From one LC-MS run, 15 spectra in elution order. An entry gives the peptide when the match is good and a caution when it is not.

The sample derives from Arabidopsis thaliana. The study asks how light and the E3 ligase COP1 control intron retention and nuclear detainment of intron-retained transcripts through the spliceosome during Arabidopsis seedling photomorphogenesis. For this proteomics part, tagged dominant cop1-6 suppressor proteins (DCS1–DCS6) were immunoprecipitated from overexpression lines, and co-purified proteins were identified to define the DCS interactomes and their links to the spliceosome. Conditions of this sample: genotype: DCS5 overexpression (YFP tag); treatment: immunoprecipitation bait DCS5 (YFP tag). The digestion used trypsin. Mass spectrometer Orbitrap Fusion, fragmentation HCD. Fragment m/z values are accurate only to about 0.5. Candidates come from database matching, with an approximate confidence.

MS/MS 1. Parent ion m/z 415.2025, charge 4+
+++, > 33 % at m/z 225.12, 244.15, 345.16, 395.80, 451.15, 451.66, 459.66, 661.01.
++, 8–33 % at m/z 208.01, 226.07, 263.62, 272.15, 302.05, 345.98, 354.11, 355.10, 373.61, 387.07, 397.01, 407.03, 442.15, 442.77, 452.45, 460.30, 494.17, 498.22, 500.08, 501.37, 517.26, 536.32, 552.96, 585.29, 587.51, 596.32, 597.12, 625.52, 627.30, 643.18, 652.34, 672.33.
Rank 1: no peptide assigned

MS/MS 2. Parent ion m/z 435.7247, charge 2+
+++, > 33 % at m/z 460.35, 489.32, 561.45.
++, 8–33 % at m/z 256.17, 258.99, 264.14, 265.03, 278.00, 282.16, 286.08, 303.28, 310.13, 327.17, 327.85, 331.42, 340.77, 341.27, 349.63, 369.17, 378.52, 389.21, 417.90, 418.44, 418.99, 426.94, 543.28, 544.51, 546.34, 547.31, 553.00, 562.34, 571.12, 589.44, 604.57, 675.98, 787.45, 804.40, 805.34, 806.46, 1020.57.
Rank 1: not identified

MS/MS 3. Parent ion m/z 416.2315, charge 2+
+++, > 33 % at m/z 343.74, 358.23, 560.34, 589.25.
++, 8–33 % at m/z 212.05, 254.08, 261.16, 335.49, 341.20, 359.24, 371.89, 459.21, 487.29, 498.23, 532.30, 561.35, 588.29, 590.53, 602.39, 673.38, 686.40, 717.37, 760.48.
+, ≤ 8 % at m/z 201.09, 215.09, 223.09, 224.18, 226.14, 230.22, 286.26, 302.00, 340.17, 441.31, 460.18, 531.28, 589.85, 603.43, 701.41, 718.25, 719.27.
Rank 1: no peptide assigned

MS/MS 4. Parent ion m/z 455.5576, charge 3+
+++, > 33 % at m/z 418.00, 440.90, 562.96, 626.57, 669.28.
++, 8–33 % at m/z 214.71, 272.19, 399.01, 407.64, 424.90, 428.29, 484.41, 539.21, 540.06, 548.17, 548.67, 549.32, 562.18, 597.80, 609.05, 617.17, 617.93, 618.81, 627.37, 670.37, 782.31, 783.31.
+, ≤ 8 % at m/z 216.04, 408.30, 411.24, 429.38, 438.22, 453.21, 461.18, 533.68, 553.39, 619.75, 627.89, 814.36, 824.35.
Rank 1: not identified

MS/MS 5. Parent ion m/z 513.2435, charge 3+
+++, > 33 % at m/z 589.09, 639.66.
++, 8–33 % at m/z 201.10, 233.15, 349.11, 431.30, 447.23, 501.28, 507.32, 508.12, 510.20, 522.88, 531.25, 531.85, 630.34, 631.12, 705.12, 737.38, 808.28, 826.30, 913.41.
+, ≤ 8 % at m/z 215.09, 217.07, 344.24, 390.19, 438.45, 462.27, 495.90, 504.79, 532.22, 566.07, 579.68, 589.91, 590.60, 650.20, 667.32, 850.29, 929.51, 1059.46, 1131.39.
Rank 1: EMTDAERDKISDK - almost certain, 99%
Mods: none
Annotated peaks:
a2: 233.15
y3: 349.11
y7++: 431.30
y4: 462.27
y8++: 495.90
precursor-H2O+++: 507.32
y9++: 531.25
y10++: 589.09
y11++: 639.66
y12++: 705.12
b9-NH3: 1059.46

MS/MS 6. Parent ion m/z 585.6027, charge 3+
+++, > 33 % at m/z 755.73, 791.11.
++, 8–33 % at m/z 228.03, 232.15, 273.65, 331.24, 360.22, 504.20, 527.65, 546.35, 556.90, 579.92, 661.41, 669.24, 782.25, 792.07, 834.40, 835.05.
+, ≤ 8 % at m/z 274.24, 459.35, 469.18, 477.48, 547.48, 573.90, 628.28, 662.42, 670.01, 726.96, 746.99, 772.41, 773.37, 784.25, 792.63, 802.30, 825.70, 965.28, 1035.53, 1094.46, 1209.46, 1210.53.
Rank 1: no peptide assigned

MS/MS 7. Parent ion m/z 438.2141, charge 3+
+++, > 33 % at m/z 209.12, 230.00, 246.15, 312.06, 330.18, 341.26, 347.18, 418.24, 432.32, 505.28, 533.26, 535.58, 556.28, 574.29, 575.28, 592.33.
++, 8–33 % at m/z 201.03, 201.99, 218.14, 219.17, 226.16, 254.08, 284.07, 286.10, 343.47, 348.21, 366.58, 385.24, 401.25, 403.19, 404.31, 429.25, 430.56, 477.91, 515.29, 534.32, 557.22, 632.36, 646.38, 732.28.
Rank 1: NKDADHVEWAK - almost certain, 99%
Mods: none
Annotated peaks:
y2-NH3: 201.03
y2: 218.14
b2-NH3: 226.16
a3: 330.18
b6++: 341.26
y6++: 385.24
a4: 401.25
b4: 429.25
precursor-H2O+++: 432.32
y4-H2O: 515.29
y4: 533.26
y4 isotope: 534.32
y9++: 535.58
y5: 632.36

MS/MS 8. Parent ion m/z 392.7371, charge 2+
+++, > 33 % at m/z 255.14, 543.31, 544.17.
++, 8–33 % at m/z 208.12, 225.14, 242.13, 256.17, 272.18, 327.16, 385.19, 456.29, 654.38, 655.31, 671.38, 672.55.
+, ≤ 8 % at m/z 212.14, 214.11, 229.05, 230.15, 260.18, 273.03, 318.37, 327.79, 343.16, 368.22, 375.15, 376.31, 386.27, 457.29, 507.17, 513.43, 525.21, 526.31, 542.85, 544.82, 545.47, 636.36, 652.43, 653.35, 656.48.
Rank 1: LQSALPR - highly likely, 90%
Mods: none
Protein's organism: Arabidopsis thaliana
Annotated peaks:
a2: 214.11
b2-NH3: 225.14
b2: 242.13
y2-NH3: 255.14
y2: 272.18
y6-H2O++: 327.16
y3-NH3: 368.22
y3: 385.19
y3 isotope: 386.27
y4: 456.29
y4 isotope: 457.29
b5: 513.43
y5-H2O: 525.21
y5: 543.31
y5 isotope: 544.17
y6-H2O: 653.35
y6-NH3: 654.38
y6-NH3 isotope: 655.31
y6: 671.38
y6 isotope: 672.55

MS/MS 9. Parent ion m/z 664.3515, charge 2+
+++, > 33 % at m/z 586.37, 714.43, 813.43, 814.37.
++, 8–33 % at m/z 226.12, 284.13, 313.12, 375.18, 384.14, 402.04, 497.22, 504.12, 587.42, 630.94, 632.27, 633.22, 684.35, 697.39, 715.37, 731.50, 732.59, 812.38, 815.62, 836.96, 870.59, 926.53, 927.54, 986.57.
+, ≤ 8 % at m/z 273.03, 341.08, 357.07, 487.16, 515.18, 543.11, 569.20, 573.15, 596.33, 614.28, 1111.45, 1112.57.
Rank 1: SIKADVTVSHDR - more likely than not, 75%; alternatively other - less likely, 25%
Annotated peaks:
y2-NH3: 273.03
a5: 487.16
b5-H2O or y4-NH3: 497.22
b5: 515.18
b6: 614.28
b7-H2O or y6-NH3: 697.39
y6: 714.43
y7: 813.43

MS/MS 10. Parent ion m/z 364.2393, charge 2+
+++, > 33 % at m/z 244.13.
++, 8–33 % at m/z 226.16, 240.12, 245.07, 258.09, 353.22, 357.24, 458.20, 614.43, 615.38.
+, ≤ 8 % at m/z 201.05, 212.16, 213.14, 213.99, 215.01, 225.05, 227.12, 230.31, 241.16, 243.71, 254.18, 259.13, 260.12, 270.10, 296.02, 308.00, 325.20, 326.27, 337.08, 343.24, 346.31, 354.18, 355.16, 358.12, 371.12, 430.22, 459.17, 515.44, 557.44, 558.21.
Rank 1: LVGTIPK - about even, 50%; alternatively LGVTLPK - less likely, 30%; alternatively other - less likely, 20%
The fragments do not clearly separate these candidates.
Annotated peaks (best match):
b2: 213.14
y2-H2O: 226.16
y2: 244.13
y5++: 258.09
b3: 270.10
b4-H2O: 353.22
b4-H2O isotope: 354.18
y3: 357.24
y3 isotope: 358.12
y4: 458.20
y4 isotope: 459.17
y6: 614.43
y6 isotope: 615.38

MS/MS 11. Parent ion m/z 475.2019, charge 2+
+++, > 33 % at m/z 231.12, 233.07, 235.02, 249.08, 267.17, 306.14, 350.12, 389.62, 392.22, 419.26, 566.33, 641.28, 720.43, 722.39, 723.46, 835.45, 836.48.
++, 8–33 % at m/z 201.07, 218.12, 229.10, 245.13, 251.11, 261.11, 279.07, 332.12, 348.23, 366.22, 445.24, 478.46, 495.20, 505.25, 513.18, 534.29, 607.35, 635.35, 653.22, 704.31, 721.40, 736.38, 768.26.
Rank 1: no reliable match

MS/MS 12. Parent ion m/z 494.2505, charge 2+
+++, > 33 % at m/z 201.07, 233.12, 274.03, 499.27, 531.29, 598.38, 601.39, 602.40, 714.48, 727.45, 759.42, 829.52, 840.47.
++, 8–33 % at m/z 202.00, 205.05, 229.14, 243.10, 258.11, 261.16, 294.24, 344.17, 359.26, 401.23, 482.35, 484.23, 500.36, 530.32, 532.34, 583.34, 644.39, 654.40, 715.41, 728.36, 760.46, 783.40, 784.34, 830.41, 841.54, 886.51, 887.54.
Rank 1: unknown

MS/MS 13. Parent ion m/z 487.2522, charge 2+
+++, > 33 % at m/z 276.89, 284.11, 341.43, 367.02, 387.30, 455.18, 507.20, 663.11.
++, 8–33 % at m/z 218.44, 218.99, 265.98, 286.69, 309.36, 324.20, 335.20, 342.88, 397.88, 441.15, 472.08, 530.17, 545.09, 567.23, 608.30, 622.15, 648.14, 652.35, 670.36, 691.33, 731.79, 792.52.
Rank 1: not identified

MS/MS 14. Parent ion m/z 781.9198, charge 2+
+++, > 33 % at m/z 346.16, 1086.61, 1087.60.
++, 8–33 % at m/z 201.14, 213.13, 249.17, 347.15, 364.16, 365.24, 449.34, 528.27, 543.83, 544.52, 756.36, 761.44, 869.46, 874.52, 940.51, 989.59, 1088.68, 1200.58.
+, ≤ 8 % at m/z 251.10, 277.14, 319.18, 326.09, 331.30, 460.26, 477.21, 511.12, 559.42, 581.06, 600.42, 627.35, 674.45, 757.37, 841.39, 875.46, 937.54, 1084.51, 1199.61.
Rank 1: none found

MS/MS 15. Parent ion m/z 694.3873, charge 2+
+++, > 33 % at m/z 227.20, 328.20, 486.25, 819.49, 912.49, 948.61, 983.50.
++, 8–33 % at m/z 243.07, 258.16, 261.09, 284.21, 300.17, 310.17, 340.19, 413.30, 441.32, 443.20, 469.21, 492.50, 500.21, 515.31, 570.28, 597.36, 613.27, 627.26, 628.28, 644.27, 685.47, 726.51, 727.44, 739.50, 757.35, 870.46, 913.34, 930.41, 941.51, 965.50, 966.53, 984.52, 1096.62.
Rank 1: none found